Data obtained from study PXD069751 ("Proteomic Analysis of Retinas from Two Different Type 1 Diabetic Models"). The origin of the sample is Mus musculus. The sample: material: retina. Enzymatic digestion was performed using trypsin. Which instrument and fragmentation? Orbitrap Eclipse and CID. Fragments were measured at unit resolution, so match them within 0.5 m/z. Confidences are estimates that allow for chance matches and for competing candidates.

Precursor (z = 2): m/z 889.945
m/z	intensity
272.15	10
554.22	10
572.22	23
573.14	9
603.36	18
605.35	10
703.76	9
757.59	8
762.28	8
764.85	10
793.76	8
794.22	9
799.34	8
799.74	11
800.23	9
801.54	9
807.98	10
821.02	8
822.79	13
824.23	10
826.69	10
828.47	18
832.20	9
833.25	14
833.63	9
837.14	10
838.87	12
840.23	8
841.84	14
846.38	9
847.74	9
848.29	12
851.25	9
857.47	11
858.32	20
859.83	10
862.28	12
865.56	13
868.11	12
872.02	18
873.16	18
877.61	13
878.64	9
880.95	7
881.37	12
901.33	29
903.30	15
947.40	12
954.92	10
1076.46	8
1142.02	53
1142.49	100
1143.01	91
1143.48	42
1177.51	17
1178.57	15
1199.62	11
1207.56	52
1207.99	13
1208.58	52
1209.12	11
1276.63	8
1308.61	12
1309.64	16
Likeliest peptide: DLELTPTSGTLCGSLSGK
Estimated confidence: likely, 65%
Measured neutral mass: 1777.875 Da
Fragment assignments: y_9 = 865.56, y_13 = 1207.56, y_14 = 1308.61, b_5 = 572.22, b_8 = 857.47, b_5-H2O = 554.22, precursor-H2O++ = 880.95, b_5 13C = 573.14